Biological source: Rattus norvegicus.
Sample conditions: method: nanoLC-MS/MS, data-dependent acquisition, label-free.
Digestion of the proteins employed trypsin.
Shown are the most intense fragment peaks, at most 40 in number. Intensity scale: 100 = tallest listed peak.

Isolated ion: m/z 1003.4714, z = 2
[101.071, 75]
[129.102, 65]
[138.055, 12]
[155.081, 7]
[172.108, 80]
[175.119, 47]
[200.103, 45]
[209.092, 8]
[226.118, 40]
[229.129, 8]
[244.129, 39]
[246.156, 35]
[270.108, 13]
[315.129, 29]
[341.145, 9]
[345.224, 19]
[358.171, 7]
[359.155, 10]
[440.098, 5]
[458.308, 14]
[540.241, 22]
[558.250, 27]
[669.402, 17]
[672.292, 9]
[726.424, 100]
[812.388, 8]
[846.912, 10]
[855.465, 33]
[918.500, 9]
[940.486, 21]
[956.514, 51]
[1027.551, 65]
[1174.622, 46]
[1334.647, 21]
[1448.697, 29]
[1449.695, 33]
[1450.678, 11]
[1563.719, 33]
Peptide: (cam)-AADKDNC(cam)FATEGPNLVAR
Match probability: 75%
Ions assigned:
175.119  y1
246.156  y2
345.224  y3
458.308  y4
669.402  y6
726.424  y7
855.465  y8
956.514  y9
1027.551  y10
1174.622  y11
1334.647  y12
1448.697  y13
1563.719  y14
200.103  b2
315.129  b3
558.250  b5
672.292  b6
229.129  y2-NH3
540.241  b5-H2O
101.071  a1
172.108  a2
155.081  int. GP
244.129  int. DK
358.171  int. KDN
359.155  int. DKD
1449.695  y13 M+1